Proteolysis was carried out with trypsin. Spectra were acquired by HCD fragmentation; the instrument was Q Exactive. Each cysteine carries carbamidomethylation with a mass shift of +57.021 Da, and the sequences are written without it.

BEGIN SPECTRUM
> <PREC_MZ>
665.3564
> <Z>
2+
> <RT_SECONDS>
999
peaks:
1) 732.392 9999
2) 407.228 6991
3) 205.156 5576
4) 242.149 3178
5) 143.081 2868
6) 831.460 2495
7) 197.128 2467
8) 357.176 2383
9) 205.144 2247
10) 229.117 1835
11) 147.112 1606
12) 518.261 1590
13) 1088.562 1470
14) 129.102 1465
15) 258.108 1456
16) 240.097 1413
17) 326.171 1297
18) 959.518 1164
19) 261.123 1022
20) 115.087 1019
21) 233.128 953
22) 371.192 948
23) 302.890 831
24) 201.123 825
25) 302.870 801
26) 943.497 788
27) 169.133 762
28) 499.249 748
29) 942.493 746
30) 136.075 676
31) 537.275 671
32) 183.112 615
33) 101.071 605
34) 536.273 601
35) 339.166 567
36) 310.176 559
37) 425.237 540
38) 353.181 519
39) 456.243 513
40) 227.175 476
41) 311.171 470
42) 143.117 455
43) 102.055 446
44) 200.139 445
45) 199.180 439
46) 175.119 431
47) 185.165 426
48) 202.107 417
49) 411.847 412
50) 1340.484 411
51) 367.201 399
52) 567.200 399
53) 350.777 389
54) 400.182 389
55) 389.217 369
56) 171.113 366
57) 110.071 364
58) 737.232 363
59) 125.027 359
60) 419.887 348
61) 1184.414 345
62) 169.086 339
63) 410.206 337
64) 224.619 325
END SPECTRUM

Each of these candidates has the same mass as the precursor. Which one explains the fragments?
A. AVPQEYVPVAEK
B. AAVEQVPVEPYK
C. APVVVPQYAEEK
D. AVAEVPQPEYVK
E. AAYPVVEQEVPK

Answer: B (AAVEQVPVEPYK).

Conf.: very high, 99%
What each peak is: 101.071: immonium Q, 102.055: immonium E, 115.087: a2, 129.102: y1-H2O, 136.075: immonium Y, 143.081: b2, 143.117: int(AV-CO), 147.112: y1, 169.133: int(VP-CO), 171.113: int(AV), 197.128: int(VP), 201.123: int(VE-CO), 229.117: int(VE), 233.128: int(PY-CO), 240.097: int(EQ-H2O), 242.149: b3, 258.108: int(EQ), 261.123: int(PY), 310.176: y2, 326.171: int(PVE), 339.166: int(VEQ-H2O), 353.181: b4-H2O, 357.176: int(VEQ), 371.192: b4, 389.217: y3-H2O, 407.228: y3, 425.237: int(VPVE), 456.243: int(VEQV), 499.249: b5, 518.261: y4-H2O, 536.273: y4, 732.392: y6, 831.460: y7, 942.493: y8-NH3, 943.497: y8-NH3 isotope, 959.518: y8, 1088.562: y9